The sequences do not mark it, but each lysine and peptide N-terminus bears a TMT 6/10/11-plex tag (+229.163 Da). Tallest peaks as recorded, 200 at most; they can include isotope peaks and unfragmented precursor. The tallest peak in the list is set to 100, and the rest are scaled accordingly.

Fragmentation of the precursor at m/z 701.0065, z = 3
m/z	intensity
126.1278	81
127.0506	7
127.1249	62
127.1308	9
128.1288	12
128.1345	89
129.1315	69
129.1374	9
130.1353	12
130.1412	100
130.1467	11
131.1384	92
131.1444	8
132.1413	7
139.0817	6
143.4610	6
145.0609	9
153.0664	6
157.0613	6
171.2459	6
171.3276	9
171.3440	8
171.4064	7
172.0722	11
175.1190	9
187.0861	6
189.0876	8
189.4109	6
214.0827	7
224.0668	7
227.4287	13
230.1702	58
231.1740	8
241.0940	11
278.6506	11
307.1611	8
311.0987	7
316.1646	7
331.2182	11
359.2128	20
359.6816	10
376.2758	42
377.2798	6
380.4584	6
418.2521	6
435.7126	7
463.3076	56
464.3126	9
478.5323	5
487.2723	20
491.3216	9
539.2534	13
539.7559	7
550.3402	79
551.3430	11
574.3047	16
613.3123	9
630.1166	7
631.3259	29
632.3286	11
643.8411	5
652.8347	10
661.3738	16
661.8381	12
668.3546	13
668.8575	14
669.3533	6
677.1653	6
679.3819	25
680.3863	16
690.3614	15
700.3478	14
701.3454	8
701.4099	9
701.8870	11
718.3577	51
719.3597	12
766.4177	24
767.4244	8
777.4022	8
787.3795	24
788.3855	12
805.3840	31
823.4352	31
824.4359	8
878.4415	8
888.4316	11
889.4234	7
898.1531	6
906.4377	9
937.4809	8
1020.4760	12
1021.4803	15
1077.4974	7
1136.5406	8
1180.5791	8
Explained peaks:
- 376.28: y1 +K
- 463.31: y2 +S
- 550.34: y3 +S
- 679.38: y4 +E
- 766.42: y5 +S
- 823.44: y6 +G
- 937.48: y7 +N
- 359.21: b1 +E
- 487.27: b2 +Q
- 574.30: b3 +S
- 631.33: b4 +G
- 718.36: b5 +S
- 805.38: b6 +S
- 906.44: b7 +T
- 1020.48: b8 +N
- 1077.50: b9 +G
- 661.37: y4-H2O
- 613.31: b4-H2O
- 787.38: b6-H2O
- 888.43: b7-H2O
- 331.22: a1
- 690.36: a5
- 878.44: a7
- 127.05: internal-SG-H2O
- 145.06: internal-SG
- 172.07: internal-NG
- 189.09: internal-ST
- 230.17: intact tag
- 126.13: reporter
- 127.12: reporter
- 127.13: reporter
- 128.13: reporter
- 128.13: reporter
- 129.13: reporter
- 129.14: reporter
- 130.14: reporter
- 130.14: reporter
- 130.15: reporter
- 131.14: reporter
- 131.14: reporter
- 132.14: reporter isotope
- 231.17: intact tag isotope
- 377.28: y1 isotope
- 464.31: y2 isotope
- 551.34: y3 isotope
- 632.33: b4 isotope
- 680.39: y4 isotope
- 719.36: b5 isotope
- 767.42: y5 isotope
- 788.39: b6-H2O isotope
- 824.44: y6 isotope
- 1021.48: b8 isotope
Interpretation: EQSGSSTNGSNGSESSK (prob. 99%)
PTMs: only the fixed ones
Precursor error: +0.2 ppm
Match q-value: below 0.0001
Taxon: Homo sapiens
Observed mass: 2099.998 Da
Residues the ladder does not order: none

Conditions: Taxonomy: Homo sapiens. Experimental condition: strain: HUDEP2; material: cells; mixed conditions: wild type and HBB knockout. Proteins were cut into peptides with trypsin. Note that the data were acquired on LTQ Orbitrap with HCD fragmentation.